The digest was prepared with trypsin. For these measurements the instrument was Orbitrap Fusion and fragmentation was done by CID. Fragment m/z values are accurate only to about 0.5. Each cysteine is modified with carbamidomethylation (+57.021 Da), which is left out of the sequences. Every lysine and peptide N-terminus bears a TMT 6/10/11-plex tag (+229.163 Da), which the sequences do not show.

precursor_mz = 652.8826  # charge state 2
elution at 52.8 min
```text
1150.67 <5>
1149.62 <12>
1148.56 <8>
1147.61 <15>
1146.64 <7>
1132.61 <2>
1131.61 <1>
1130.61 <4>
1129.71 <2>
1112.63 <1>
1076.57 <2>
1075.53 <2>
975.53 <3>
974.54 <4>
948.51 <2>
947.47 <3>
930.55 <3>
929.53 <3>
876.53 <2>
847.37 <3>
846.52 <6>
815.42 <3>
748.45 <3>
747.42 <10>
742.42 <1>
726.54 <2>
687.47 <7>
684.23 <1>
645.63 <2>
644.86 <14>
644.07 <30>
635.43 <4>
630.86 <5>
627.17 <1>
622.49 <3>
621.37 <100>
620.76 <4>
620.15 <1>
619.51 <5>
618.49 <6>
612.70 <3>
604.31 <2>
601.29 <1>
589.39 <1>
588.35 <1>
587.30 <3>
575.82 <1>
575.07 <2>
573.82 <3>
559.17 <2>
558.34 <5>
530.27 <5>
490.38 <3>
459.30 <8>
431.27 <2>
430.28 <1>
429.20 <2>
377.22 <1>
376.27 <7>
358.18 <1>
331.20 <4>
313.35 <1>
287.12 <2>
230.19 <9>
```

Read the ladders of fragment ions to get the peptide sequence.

The precursor appears at m/z 652.8826 with charge 2+; its neutral mass is 1303.751 Da.

y ladder as read from the C-terminus, with water plus a proton (19.018) as the base:
y1 376.27: +357.25 = K(+229.16)
y2 490.38: +114.11 = N
y3 618.49: +128.11 = Q
y4 747.42: +128.93 = E
y5 846.52: +99.10 = V
y6 974.54: +128.02 = Q
Beyond the last y ion, up to the whole peptide (MH+): 330.22 = T with the terminal +229.16

The b-ion series, read from the N-terminus, with a start of 1.007 (one proton):
b1 331.20: +330.19 = T with the terminal +229.16
b2 459.30: +128.10 = Q
b3 558.34: +99.04 = V
b4 687.47: +129.13 = E
b5 815.42: +127.95 = Q
b6 929.53: +114.11 = N
Remaining mass between the last b ion and MH+ - H2O: 357.22 = K(+229.16)

For the matched peptide, TQVEQNK, the calculated mass is 1303.750 Da.

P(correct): 0.99
Peak identities:
precursor-H2O²⁺ 644.07
y4 747.42
b2 459.30
b4 687.47
y1 376.27
y3 618.49
y5 846.52
b3 558.34
a3 530.27
b1 331.20
y6 974.54
y2 490.38
b6 929.53
y4 M+1 748.45
y5 M+1 847.37
b5 815.42
y6 M+1 975.53
b3 M+1 559.17
y1 M+1 377.22